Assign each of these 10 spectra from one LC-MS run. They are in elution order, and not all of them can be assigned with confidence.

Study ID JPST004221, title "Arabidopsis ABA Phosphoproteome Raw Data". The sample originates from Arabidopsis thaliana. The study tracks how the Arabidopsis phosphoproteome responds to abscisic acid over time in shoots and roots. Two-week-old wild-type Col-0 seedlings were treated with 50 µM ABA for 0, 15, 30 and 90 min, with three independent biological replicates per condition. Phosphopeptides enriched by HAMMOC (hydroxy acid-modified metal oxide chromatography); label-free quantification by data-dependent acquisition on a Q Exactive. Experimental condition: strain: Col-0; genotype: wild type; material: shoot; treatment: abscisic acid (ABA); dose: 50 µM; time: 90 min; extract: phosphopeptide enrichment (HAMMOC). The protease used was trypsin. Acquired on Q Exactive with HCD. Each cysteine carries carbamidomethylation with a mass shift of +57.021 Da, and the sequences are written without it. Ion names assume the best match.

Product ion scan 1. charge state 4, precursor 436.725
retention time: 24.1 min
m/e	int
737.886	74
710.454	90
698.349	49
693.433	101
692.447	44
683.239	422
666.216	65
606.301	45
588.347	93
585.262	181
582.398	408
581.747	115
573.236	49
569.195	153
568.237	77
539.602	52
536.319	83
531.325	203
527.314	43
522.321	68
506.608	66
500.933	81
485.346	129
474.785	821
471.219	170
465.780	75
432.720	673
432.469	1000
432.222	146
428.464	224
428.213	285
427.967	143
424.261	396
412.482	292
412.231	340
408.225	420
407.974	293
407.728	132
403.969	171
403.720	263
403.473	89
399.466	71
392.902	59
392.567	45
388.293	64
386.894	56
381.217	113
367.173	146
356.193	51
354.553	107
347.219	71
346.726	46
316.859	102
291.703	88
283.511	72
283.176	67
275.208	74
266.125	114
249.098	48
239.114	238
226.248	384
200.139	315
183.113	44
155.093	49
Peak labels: 183.113 is b2-NH3; 200.139 is b2; 239.114 is TH internal; 266.125 is HQ internal; 275.208 is y2; 283.176 is y7³⁺; 283.511 is y7³⁺ 13C; 291.703 is y5²⁺; 316.859 is y8³⁺; 347.219 is y6-NH3²⁺; 354.553 is y9³⁺; 356.193 is b4-H3PO4; 367.173 is THQ internal; 388.293 is y3; 392.567 is y10³⁺; 392.902 is y10³⁺ 13C; 412.231 is p-H3PO4⁴⁺; 412.482 is p-H3PO4⁴⁺ 13C; 424.261 is y7²⁺; 432.222 is p-H2O⁴⁺; 432.469 is p-NH3⁴⁺; 432.720 is p-NH3⁴⁺ 13C; 465.780 is y8-H2O²⁺; 471.219 is b5-H3PO4; 474.785 is y8²⁺; 485.346 is y4; 522.321 is y9-H2O²⁺; 531.325 is y9²⁺; 569.195 is b5; 573.236 is b10-NH3²⁺; 581.747 is b10²⁺; 582.398 is y5; 585.262 is b6-H3PO4; 588.347 is y10²⁺; 666.216 is b6-NH3; 683.239 is b6; 693.433 is y6-NH3; 698.349 is b7-H3PO4; 710.454 is y6
ID: KAS(+79.97)SDNLTHQPPLKK
Confidence: 0.75
Other candidates: KASS(+79.97)DNLTHQPPLKK, probability 0.25

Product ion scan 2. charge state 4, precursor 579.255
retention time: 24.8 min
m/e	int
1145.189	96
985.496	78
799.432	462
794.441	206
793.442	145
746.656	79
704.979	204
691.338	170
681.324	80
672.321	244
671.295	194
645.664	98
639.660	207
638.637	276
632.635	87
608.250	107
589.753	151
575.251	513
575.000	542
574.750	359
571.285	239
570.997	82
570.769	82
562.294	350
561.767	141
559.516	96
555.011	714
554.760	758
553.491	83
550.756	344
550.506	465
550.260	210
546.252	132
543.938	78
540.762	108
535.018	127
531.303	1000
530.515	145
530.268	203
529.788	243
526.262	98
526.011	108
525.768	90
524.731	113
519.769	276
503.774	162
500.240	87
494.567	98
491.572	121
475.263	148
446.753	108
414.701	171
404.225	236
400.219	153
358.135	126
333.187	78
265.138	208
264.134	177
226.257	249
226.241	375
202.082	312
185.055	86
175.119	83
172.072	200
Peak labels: 175.119 is y1; 185.055 is b2-NH3; 202.082 is b2; 333.187 is y3; 404.225 is y4; 414.701 is y8²⁺; 475.263 is y5; 491.572 is y13³⁺; 519.769 is y10²⁺; 554.760 is p-H3PO4⁴⁺; 555.011 is p-H3PO4⁴⁺ 13C; 562.294 is y6; 574.750 is p-H2O⁴⁺; 575.000 is p-NH3⁴⁺; 575.251 is p-NH3⁴⁺ 13C; 589.753 is b10-H3PO4²⁺; 671.295 is y17³⁺; 691.338 is y7; 704.979 is y18³⁺
ID: SNTS(+79.97)DTRPRT(+79.97)PIHESAATGR
Confidence: 0.30
Other candidates: SNT(+79.97)S(+79.97)DTRPRTPIHESAATGR, probability 0.20; SNT(+79.97)SDTRPRT(+79.97)PIHESAATGR, probability 0.15; SNTS(+79.97)DT(+79.97)RPRTPIHESAATGR, probability 0.10

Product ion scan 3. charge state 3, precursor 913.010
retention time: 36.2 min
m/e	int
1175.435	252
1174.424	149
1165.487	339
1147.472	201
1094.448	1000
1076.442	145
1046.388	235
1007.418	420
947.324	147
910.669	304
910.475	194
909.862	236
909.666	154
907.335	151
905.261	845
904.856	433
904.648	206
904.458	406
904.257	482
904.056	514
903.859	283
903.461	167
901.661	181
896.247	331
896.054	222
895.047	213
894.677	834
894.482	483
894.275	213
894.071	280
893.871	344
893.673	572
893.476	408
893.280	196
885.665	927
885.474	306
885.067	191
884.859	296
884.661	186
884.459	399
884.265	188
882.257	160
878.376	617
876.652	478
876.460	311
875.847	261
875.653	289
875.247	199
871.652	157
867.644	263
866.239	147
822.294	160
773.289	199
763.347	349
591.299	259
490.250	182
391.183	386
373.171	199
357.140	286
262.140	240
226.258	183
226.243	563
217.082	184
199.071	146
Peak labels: 262.140 is y2; 357.140 is b4-H3PO4; 373.171 is y3-H2O; 391.183 is y3; 490.250 is y4; 591.299 is y5; 763.347 is y7; 878.376 is y8; 907.335 is p-NH3³⁺; 947.324 is b10-H3PO4; 1007.418 is y9; 1046.388 is b11-H3PO4; 1076.442 is y10-H2O; 1094.448 is y10; 1147.472 is y11-H2O; 1165.487 is y11; 1175.435 is b12-H3PO4
ID: S(+79.97)ASESEDGDSVEANNASEDGDTVEDK
Confidence: 0.30
Other candidates: SASESEDGDS(+79.97)VEANNASEDGDTVEDK, probability 0.25; SAS(+79.97)ESEDGDSVEANNASEDGDTVEDK, probability 0.25; SASES(+79.97)EDGDSVEANNASEDGDTVEDK, probability 0.20

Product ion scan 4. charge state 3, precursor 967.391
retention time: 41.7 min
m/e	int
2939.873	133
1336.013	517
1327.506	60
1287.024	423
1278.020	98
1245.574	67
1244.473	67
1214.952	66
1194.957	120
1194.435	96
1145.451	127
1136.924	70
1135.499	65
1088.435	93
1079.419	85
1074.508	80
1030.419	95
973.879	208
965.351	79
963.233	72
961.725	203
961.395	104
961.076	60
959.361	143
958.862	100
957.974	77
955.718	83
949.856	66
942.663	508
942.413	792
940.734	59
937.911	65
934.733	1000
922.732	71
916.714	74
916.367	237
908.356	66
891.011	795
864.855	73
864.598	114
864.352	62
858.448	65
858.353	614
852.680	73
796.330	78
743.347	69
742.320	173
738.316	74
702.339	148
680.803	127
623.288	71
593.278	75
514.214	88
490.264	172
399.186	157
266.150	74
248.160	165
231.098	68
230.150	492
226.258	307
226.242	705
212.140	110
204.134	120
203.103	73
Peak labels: 204.134 is y2; 212.140 is b2-H2O; 230.150 is b2; 399.186 is PSVD internal; 490.264 is y5; 514.214 is PSVDD internal; 623.288 is y11²⁺; 680.803 is y12²⁺; 702.339 is y7; 738.316 is y13²⁺; 858.448 is y8; 891.011 is y24³⁺; 908.356 is b17-H3PO4²⁺; 916.367 is y17-H3PO4²⁺; 934.733 is p-H3PO4³⁺; 961.395 is p-H2O³⁺; 961.725 is p-NH3³⁺; 965.351 is y17²⁺; 973.879 is y18-H3PO4²⁺; 1030.419 is y19-H3PO4²⁺; 1079.419 is y19²⁺; 1136.924 is y20²⁺; 1145.451 is y21-H3PO4²⁺; 1194.435 is y21²⁺; 1245.574 is y11; 1287.024 is y24-H3PO4²⁺; 1327.506 is y24-NH3²⁺; 1336.013 is y24²⁺
ID: TKPSVDDLDGS(+79.97)DDDDEEERPDATNGK
Confidence: 0.99
Modified residues: phosphorylation on S11
Elemental formula: C111H175N32O57P
Calculated monoisotopic mass: 2899.1516 Da
Intensity explained: 51%
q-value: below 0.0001

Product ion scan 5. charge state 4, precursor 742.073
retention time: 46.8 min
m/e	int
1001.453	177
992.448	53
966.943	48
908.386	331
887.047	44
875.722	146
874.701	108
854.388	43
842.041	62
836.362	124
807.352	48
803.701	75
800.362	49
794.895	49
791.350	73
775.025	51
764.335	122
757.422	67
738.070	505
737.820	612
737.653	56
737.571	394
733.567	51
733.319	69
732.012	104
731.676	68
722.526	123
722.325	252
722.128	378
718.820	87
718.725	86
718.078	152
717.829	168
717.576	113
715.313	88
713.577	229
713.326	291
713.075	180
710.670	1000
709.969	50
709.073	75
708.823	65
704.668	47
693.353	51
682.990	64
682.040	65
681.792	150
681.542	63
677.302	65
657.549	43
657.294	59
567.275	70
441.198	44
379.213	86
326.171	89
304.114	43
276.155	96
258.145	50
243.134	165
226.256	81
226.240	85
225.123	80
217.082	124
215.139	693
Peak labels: 215.139 is a2; 225.123 is b2-H2O; 243.134 is b2; 258.145 is y2-H2O; 276.155 is y2; 304.114 is TDS internal; 326.171 is b3-H2O; 379.213 is y6²⁺; 441.198 is b4-H2O; 681.542 is y23⁴⁺; 681.792 is y23⁴⁺ 13C; 682.040 is y23⁴⁺ 13C2; 715.313 is y18³⁺; 717.576 is p-H3PO4⁴⁺; 717.829 is p-H3PO4⁴⁺ 13C; 718.078 is p-H3PO4⁴⁺ 13C2; 737.571 is p-H2O⁴⁺; 737.820 is p-NH3⁴⁺; 738.070 is p-NH3⁴⁺ 13C; 757.422 is y6; 764.335 is y19³⁺; 791.350 is y13²⁺; 807.352 is y20³⁺; 836.362 is y21³⁺; 874.701 is y22³⁺; 908.386 is y23³⁺
ID: EITDSEFSNSHHPQVDM(+15.99)AS(+79.97)PVREEK
Confidence: 0.80

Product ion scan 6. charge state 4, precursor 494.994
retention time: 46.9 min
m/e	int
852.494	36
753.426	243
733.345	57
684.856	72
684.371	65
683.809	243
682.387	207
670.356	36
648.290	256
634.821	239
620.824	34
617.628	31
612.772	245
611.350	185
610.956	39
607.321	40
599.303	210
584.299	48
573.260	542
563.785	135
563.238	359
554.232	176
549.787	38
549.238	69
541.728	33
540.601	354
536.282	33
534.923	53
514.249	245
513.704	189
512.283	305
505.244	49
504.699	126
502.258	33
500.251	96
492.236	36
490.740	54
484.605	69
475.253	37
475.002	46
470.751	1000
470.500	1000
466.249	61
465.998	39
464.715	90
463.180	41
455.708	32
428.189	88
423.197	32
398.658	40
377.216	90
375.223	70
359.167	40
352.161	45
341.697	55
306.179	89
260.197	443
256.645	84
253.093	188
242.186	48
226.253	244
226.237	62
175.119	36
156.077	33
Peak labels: 242.186 is y2-H2O; 253.093 is HD internal; 256.645 is y4²⁺; 260.197 is y2; 306.179 is y5²⁺; 341.697 is y6²⁺; 352.161 is VHD internal; 359.167 is b3; 375.223 is y3; 377.216 is y7²⁺; 398.658 is b6²⁺; 423.197 is AVHD internal; 428.189 is b4-H3PO4; 463.180 is b7²⁺; 464.715 is b8-H3PO4²⁺; 470.500 is p-H3PO4⁴⁺; 470.751 is p-H3PO4⁴⁺ 13C; 484.605 is y13³⁺; 490.740 is p-NH3⁴⁺; 504.699 is b8-H2O²⁺; 512.283 is y4; 513.704 is b8²⁺; 514.249 is b9-H3PO4²⁺; 534.923 is b14³⁺; 554.232 is b9-H2O²⁺; 563.238 is b9²⁺; 563.785 is b10-H3PO4²⁺; 573.260 is b15³⁺; 599.303 is b11-H3PO4²⁺; 610.956 is b16³⁺; 611.350 is y5; 612.772 is b10²⁺; 634.821 is b12-H3PO4²⁺; 648.290 is b11²⁺; 682.387 is y6; 683.809 is b12²⁺; 733.345 is b13²⁺; 753.426 is y7; 852.494 is y8
ID: RSDS(+79.97)NRETVVAAVHDLK
Confidence: 0.90
Other candidates: RS(+79.97)DSNRETVVAAVHDLK, probability 0.05
Modified residues: phosphorylation on S4
Elemental formula: C78H134N27O31P
Calculated monoisotopic mass: 1975.9477 Da
Intensity explained: 82%
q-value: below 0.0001

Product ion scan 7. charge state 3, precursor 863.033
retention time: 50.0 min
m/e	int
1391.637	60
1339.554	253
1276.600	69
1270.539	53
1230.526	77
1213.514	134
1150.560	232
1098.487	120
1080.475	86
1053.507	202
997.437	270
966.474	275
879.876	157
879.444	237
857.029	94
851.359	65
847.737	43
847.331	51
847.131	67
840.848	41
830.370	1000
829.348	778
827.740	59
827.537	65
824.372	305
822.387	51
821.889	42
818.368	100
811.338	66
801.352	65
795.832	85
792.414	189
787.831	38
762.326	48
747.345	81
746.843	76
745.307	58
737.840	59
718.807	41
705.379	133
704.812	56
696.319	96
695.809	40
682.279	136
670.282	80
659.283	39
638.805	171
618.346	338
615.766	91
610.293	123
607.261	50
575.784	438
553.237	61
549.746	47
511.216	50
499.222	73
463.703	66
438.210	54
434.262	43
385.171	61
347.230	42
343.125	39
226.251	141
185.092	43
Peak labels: 185.092 is PS internal; 347.230 is y3; 434.262 is y4; 438.210 is b5; 463.703 is b9²⁺; 499.222 is b10²⁺; 549.746 is b11²⁺; 553.237 is b6; 575.784 is y12²⁺; 610.293 is y13-H3PO4²⁺; 618.346 is y6; 638.805 is y14-H3PO4²⁺; 659.283 is y13²⁺; 682.279 is b7; 705.379 is y7; 792.414 is y8; 801.352 is a8; 811.338 is b8-H2O; 829.348 is b8; 857.029 is p-NH3³⁺; 879.444 is y9; 966.474 is y10; 997.437 is b10; 1053.507 is y11; 1080.475 is b11-H2O; 1098.487 is b11; 1150.560 is y12; 1276.600 is y14-H3PO4
ID: AGATHDEFPATNGS(+79.97)PSSSSSPSSSIK as its M+1 isotope
Confidence: 0.90
Modified residues: phosphorylation on S14
Elemental formula: C103H161N30O46P
Calculated monoisotopic mass: 2585.0919 Da
Intensity explained: 54%

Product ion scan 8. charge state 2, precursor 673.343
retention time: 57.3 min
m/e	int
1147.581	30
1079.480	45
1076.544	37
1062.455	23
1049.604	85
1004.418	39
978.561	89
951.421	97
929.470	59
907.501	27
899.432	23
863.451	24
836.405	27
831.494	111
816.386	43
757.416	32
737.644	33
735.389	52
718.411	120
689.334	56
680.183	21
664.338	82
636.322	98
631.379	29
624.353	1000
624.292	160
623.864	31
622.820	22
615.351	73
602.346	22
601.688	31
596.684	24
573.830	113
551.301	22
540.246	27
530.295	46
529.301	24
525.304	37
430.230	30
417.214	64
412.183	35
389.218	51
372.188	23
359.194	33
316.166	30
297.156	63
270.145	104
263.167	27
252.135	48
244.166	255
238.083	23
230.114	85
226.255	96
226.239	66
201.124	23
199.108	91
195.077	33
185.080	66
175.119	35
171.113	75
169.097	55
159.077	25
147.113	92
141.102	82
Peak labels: 141.102 is PA-CO internal; 147.113 is y1; 169.097 is PA internal; 171.113 is a2; 199.108 is b2; 201.124 is LS internal; 252.135 is b3-H2O; 270.145 is b3; 316.166 is PAF internal; 389.218 is a4; 417.214 is b4; 525.304 is y10-H3PO4²⁺; 530.295 is b5; 551.301 is b11-H3PO4²⁺; 573.830 is y11-H3PO4²⁺; 622.820 is y11²⁺; 624.353 is p-H3PO4²⁺; 631.379 is y6-H3PO4; 664.338 is p-H2O²⁺; 718.411 is y7-H3PO4; 816.386 is y7; 831.494 is y8-H3PO4; 929.470 is y8; 978.561 is y9-H3PO4; 1049.604 is y10-H3PO4; 1076.544 is y9; 1147.581 is y10
ID: TPAFLSSSLS(+79.97)KK
Confidence: 0.45
Other candidates: TPAFLSS(+79.97)SLSKK, probability 0.25; TPAFLSSS(+79.97)LSKK, probability 0.20; TPAFLS(+79.97)SSLSKK, probability 0.05

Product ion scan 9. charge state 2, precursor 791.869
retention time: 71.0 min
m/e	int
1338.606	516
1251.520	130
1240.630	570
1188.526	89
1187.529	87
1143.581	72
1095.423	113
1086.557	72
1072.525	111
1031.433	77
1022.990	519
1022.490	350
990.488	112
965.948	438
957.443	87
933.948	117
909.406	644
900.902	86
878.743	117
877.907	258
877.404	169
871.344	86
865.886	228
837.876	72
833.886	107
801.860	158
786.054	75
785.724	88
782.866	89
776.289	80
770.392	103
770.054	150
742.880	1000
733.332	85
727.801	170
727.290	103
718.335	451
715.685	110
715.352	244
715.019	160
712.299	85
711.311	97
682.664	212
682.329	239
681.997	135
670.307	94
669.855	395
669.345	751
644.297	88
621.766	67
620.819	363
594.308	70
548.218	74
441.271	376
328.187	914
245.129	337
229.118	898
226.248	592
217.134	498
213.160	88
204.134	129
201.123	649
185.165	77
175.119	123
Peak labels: 175.119 is y1; 217.134 is a2; 245.129 is b2; 620.819 is y13-H3PO4²⁺; 669.345 is y14-H3PO4²⁺; 718.335 is y14²⁺; 742.880 is p-H3PO4²⁺; 782.866 is p-H2O²⁺; 1086.557 is y11-H3PO4; 1143.581 is y12-H3PO4; 1240.630 is y13-H3PO4; 1338.606 is y13
ID: FPPGPSLS(+79.97)SSGSLNR
Confidence: 0.35
Other candidates: FPPGPS(+79.97)LSSSGSLNR, probability 0.20; FPPGPSLSS(+79.97)SGSLNR, probability 0.20; FPPGPSLSSS(+79.97)GSLNR, probability 0.10
Further peaks fit a co-eluting peptide: DLVLLSGAHTIGVSHCSSM(+15.99)NTR (3+), giving 229.118 is b2; 328.187 is b3; 441.271 is b4; 711.311 is y6; 871.344 is y7; 1251.520 is y11

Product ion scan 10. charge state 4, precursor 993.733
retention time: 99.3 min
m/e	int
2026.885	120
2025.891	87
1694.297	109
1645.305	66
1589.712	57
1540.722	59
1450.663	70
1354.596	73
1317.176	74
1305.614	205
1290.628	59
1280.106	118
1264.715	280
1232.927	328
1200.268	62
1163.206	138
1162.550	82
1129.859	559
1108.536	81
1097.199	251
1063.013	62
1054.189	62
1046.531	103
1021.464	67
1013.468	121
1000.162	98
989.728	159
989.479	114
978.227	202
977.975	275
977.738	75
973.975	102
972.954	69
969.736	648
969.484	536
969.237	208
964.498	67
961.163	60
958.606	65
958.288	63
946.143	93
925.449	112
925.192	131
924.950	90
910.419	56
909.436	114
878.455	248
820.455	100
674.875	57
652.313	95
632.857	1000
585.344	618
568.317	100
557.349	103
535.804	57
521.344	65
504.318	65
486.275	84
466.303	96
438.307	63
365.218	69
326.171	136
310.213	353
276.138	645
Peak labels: 276.138 is b2; 310.213 is PLV internal; 326.171 is PID internal; 365.218 is y3; 438.307 is KPLV internal; 486.275 is b4; 521.344 is b5-CH4SO; 535.804 is y10²⁺; 557.349 is a5; 568.317 is b5-NH3; 585.344 is b5; 632.857 is y12²⁺; 652.313 is y19³⁺; 674.875 is y13-NH3²⁺; 820.455 is y8; 909.436 is y18²⁺; 924.950 is y35⁴⁺; 964.498 is y20-H3PO4²⁺; 969.237 is p-H3PO4⁴⁺; 969.484 is p-H3PO4⁴⁺ 13C; 969.736 is p-H3PO4⁴⁺ 13C2; 973.975 is b17²⁺; 977.975 is y19²⁺; 989.479 is p-NH3⁴⁺; 989.728 is p-NH3⁴⁺ 13C; 1013.468 is y20²⁺; 1021.464 is y29³⁺; 1063.013 is y21²⁺; 1129.859 is y32³⁺; 1232.927 is y35³⁺; 1264.715 is y12; 1305.614 is b25-H3PO4²⁺; 1354.596 is b25²⁺; 1645.305 is y32-H3PO4²⁺; 1694.297 is y32²⁺
ID: M(+15.99)KPLVPIDYSTEEQEAVAHGGS(+79.97)GNTPPHLALAAEFAK
Confidence: 0.55
Other candidates: M(+15.99)KPLVPIDYSTEEQEAVAHGGSGNT(+79.97)PPHLALAAEFAK, probability 0.35